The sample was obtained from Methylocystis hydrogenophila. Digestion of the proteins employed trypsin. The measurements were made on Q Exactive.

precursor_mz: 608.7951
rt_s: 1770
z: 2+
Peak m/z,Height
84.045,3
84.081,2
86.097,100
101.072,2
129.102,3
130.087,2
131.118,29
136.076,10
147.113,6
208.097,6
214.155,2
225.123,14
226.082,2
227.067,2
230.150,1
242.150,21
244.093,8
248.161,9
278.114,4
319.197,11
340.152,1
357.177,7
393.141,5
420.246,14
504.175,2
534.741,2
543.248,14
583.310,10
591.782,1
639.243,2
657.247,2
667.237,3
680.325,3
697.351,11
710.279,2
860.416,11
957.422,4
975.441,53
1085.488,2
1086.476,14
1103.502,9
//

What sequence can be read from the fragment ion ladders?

With a charge of 2+, the precursor at m/z 608.7951 amounts to 1215.576 Da as a neutral molecule.

y ions: C-terminus first, starting mass water plus a proton (19.018):
y1 147.113: +128.095 = K
y2 248.161: +101.048 = T
y3 319.197: +71.036 = A
y4 420.246: +101.049 = T
y5 583.310: +163.064 = Y
y6 697.351: +114.041 = N
y7 860.416: +163.065 = Y
y8 975.441: +115.025 = D
y9 1103.502: +128.061 = Q
MH+ exceeds the last y ion by 113.08, corresponding to L/I

b series, read from the N-terminus, beginning at a proton (1.007):
b2 242.150: +241.143 = a gap that fits L/I + Q (order open)
b3 357.177: +115.027 = D

The peptide that matches is IQDYNYTATK, with a calculated mass of 1215.577 Da. The steps do not tell L from I, so the letters chosen there are not shown by the ladders.

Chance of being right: 99%
Annotation:
immonium Q-NH3 84.045
immonium K-NH3 84.081
immonium L/I 86.097
immonium Q 101.072
y1-H2O 129.102
y1-NH3 130.087
immonium Y 136.076
y1 147.113
a2 214.155
b2-NH3 225.123
y2-H2O 230.150
b2 242.150
QD internal 244.093
y2 248.161
YN internal 278.114
y3 319.197
b3-NH3 340.152
b3 357.177
DYN internal 393.141
y4 420.246
y9-H2O²⁺ 543.248
y5 583.310
y6-NH3 680.325
y6 697.351
y7 860.416
y8-H2O 957.422
y8 975.441
y9-H2O 1085.488
y9-NH3 1086.476
y9 1103.502